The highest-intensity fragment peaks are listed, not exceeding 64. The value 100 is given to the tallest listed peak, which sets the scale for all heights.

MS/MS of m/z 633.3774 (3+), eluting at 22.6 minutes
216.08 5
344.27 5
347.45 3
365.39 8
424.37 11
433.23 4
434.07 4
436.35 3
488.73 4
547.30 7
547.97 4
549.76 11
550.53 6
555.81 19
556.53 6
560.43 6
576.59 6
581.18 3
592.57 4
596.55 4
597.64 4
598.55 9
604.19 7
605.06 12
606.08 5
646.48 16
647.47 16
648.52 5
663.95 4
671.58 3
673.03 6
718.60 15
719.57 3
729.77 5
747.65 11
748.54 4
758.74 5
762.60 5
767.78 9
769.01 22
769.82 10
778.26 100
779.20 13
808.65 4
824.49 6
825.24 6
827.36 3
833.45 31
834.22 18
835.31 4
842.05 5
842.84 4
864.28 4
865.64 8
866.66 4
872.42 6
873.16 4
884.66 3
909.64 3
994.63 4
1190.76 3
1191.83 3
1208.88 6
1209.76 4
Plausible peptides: {"SQQPLK[+8.0142]PQVHTPIAPIK[+8.0142]": "near certain"}
Mods: a heavy SILAC label on K6 and a heavy SILAC label on K17
Molecular formula: C74[13C]12H144N20[15N]4O23
Calculated monoisotopic mass: 1897.1120 Da
Precursor mass error: -0.9 ppm
Share of listed intensity explained: 52%
From protein: SCY1-like protein 2 (Scyl2, Q8CFE4)
What each peak is: 216.08: b2+; 344.27: b3+; 347.45: y3-H2O+; 365.39: y3+; 424.37: b4-NH3+; 436.35: y4+; 549.76: y5+; 556.53: y10++; 605.06: y11++; 646.48: y6+; 673.03: y12++; 747.65: y7+; 748.54: y7+ M+1; 767.78: b14++; 769.01: y14-H2O++; 778.26: y14++; 833.45: y15-H2O++; 842.05: y15++; 884.66: y8+; 1208.88: y11+; 1209.76: y11+ M+1

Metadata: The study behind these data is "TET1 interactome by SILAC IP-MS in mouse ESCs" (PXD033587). Taxon: Mus musculus. The study asks whether TET1 has catalytic activity-independent functions at bivalent genes in mouse embryonic stem cells by mapping its protein interactome. FLAG-tagged TET1 immunoprecipitates were compared with empty-vector immunoprecipitates by SILAC, in two label-swapped biological replicates. Recorded for this sample: material: embryonic stem cells; silac mix: empty vector IP (light) vs Tet1 FLAG IP (heavy). Digestion of the proteins employed trypsin. MS2 spectra: CID, acquired on LTQ Orbitrap Velos. Fragments were measured at unit resolution, so match them within 0.5 m/z.